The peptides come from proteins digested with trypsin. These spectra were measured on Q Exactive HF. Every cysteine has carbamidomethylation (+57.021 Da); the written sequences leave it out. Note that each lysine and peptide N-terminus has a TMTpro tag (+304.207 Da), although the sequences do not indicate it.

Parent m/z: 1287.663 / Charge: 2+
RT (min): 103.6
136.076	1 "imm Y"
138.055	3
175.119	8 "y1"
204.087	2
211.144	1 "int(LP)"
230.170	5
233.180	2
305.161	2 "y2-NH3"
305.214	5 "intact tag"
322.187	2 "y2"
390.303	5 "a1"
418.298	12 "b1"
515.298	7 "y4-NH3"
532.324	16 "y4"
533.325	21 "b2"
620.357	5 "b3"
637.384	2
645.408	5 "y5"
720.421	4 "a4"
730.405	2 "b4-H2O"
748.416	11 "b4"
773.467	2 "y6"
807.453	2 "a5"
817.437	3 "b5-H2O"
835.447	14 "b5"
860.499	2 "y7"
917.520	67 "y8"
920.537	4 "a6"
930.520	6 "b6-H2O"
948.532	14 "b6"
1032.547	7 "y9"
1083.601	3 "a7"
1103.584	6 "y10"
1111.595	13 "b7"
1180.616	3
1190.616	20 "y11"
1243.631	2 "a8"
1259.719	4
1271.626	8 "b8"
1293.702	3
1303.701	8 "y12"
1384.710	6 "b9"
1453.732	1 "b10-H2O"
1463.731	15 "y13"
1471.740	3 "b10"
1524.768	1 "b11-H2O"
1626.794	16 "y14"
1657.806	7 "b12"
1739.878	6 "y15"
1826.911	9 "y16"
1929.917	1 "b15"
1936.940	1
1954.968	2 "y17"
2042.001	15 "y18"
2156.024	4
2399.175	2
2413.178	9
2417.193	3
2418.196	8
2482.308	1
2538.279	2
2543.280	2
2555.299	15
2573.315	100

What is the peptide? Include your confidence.
#1 LDSQSLYCISADGSQLPLFR (99%)

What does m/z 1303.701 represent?
Ion: y12. m/z: 1303.701. Corresponds to the last 12 residues (ISADGSQLPLFR), charge 1+.